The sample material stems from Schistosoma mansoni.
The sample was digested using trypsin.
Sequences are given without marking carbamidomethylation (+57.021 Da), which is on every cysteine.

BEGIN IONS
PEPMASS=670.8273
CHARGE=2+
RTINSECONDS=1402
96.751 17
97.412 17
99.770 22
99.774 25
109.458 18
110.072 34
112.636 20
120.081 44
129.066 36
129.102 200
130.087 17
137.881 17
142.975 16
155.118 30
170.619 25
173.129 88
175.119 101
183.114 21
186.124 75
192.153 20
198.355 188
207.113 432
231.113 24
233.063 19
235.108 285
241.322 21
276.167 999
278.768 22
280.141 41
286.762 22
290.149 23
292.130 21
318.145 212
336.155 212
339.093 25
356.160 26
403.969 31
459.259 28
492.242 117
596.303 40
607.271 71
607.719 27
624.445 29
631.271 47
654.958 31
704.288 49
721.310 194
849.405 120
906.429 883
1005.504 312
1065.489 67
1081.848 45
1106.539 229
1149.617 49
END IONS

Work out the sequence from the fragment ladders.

The uncharged mass of the precursor at m/z 670.8273 (2+) is 1339.640 Da.

Starting from water plus a proton (19.018), the y series reads from the C-terminus:
y1 175.119: +156.101 = R
y2 276.167: +101.048 = T
y? 607.271: +331.104 = a gap that this step does not resolve
y? 721.310: +114.039 = N
y? 906.429: +185.119 = a gap that may be G + K (this step gives no order)
y? 1005.504: +99.075 = V
y? 1106.539: +101.035 = T
From the final y ion to the whole peptide (MH+): 234.11 = a gap that may be A + Y, or F + S, or H + P (this step gives no order)

b ions in order from the N-terminus, measured from a proton (1.007):
b2 235.108: +234.101 = a gap that may be A + Y, or F + S, or H + P (this step gives no order)
b3 336.155: +101.047 = T
b? 492.242: +156.087 = a gap that may be R, or G + V (this step gives no order)
b? 849.405: +357.163 = a gap that this step does not resolve
b? 1065.489: +216.084 = a gap that may be D + T, or E + S (this step gives no order)
Last b ion to whole peptide (MH+, less water): 257.15 = a gap that may be E + K, or R + T (this step gives no order)

b 492.242 plus y 906.429 differs from the neutral mass plus two protons by 57.02 = G
b 492.242 plus y 721.310 differs from the neutral mass plus two protons by 128.10 = K
b 849.405 plus y 607.271 differs from the neutral mass plus two protons by 115.02 = D

Reading, N- to C-terminus: <gap 234.101>TVGKND<gap 216.084>TR (unresolved stretches are given as masses).

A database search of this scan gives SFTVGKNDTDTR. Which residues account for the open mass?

SF weighs 234.100, for the gap of 234.101.
TD weighs 216.075, for the gap of 216.084.
Total: 1339.637 Da calculated, 1339.640 Da from the precursor.

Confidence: high
Ion assignments: 120.081 imm F; 175.119 y1+; 186.124 int GK; 207.113 a2+; 235.108 b2+; 276.167 y2+; 318.145 b3-H2O+; 336.155 b3+; 492.242 b5+; 607.271 y5+; 704.288 y6-NH3+; 721.310 y6+; 849.405 b8+; 906.429 y8+; 1005.504 y9+; 1065.489 b10+; 1106.539 y10+